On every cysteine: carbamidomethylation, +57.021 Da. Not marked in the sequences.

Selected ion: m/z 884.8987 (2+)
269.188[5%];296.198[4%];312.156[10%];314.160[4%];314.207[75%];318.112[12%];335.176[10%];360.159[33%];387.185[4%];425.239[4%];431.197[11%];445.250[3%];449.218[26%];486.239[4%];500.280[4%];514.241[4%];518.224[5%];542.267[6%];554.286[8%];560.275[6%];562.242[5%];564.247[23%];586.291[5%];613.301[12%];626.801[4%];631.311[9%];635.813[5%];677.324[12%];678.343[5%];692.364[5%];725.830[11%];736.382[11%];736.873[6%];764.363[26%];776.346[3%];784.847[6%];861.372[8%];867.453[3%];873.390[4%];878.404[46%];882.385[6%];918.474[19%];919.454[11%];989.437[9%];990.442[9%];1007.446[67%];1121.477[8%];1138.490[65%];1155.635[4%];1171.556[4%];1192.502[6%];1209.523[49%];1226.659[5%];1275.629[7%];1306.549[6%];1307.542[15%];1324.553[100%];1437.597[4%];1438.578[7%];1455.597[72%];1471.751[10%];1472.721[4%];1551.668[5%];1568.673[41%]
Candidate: TVLMDAMENSLDNGMK
Match confidence: 99%
Modifications: none | Chemical formula: C71H121N19O27S3 | Calculated mass: 1767.7841 Da | Precursor error: -0.7 ppm | Intensity explained: 81% | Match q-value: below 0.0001 | Observed mass: 1767.783 Da
Annotated peaks: b3-18 (296.198); b3 (314.207); internal MDA (318.112); y3 (335.176); internal LMD (360.159); y8-17^2 (431.197); b4 (445.250); y4 (449.218); b5-18 (542.267); b5 (560.275); y5 (564.247); b6-18 (613.301); b6 (631.311); y6 (677.324); y7 (764.363); y14^2 (784.847); y8-17 (861.372); b8-18 (873.390); y8 (878.404); y9-18 (989.437); y9-18+i (990.442); y9 (1007.446); y10 (1138.490); y11-17 (1192.502); y11 (1209.523); y12-18 (1306.549); y12-17 (1307.542); y12 (1324.553); y13-18 (1437.597); y13-17 (1438.578); y13 (1455.597); y14-17 (1551.668); y14 (1568.673)

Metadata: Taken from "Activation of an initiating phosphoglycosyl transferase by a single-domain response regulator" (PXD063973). The origin of the sample is Myxococcus xanthus DK 1622. The sample: strain: DK1622 background; material: cells. Digested with trypsin. Which instrument and fragmentation? Orbitrap Exploris 480 and HCD.